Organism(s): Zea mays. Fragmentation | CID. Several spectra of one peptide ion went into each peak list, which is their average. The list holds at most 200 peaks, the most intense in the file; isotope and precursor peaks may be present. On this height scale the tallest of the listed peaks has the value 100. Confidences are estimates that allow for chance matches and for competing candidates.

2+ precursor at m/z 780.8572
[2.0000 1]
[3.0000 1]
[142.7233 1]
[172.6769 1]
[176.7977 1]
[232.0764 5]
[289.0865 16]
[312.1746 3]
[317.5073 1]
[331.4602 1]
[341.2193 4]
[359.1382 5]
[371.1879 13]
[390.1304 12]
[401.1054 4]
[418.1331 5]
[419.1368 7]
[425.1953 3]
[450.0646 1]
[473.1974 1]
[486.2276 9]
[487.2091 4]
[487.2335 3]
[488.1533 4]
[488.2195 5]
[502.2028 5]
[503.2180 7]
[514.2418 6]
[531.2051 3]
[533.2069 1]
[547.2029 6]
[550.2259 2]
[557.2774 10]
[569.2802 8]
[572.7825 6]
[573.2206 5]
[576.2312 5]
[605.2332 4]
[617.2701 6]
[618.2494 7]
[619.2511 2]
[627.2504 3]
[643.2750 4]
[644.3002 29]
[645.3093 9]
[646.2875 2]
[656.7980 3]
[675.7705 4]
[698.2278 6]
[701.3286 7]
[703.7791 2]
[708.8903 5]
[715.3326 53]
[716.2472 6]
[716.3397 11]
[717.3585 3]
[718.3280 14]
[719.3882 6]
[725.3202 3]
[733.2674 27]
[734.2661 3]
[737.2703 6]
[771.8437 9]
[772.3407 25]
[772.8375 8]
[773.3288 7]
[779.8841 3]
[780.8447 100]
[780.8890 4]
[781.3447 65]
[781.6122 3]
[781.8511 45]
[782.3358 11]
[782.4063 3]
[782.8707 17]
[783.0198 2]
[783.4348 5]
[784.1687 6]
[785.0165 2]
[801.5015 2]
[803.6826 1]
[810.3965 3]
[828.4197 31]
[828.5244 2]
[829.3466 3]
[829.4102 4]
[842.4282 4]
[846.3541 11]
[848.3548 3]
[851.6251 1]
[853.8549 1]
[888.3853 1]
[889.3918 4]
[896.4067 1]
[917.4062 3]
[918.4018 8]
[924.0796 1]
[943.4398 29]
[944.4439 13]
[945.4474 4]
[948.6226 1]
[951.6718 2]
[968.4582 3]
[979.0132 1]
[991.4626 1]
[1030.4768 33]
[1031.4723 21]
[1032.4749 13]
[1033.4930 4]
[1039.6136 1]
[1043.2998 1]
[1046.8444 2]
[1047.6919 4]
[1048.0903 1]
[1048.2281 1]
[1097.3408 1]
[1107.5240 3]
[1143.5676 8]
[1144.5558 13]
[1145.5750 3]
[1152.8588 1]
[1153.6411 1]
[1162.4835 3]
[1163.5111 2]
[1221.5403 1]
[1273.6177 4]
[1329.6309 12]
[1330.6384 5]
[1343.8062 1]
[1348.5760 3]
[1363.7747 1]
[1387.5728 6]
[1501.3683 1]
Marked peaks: 232.0764 b2 | 289.0865 b3 | 312.1746 y2 | 371.1879 int AGEL | 418.1331 b4 | 486.2276 y4 | 487.2335 y4 M+1 | 503.2180 a5 | 531.2051 b5 | 557.2774 y5 | 618.2494 b6 | 619.2511 b6 M+1 | 644.3002 y6 | 645.3093 y6 M+1 | 656.7980 y13-NH3²⁺ | 715.3326 y7 | 716.3397 y7 M+1 | 733.2674 b7 | 734.2661 b7 M+1 | 771.8437 precursor-H2O²⁺ | 772.3407 precursor-NH3²⁺ | 772.8375 precursor-NH3²⁺ M+1 | 773.3288 precursor-NH3²⁺ M+2 | 780.8447 precursor²⁺ | 781.3447 precursor²⁺ M+1 | 781.8511 precursor²⁺ M+2 | 810.3965 y8-H2O | 828.4197 y8 | 829.4102 y8 M+1 | 846.3541 b8 | 889.3918 a9 | 917.4062 b9 | 943.4398 y9 | 944.4439 y9 M+1 | 945.4474 y9 M+2 | 1030.4768 y10 | 1031.4723 y10 M+1 | 1032.4749 y10 M+2 | 1033.4930 y10 M+3 | 1143.5676 y11 | 1162.4835 b12 | 1329.6309 y13 | 1330.6384 y13 M+1
Best match: C(+57.02)AGELSDIASASSHR
Estimated confidence: 99%
Mods: carbamidomethylation on C1
Formula: C61H101N21O25S
Theoretical neutral mass: 1559.6998 Da
Intensity explained: 69%
Order not shown by the fragments: C1-A2, H14-R15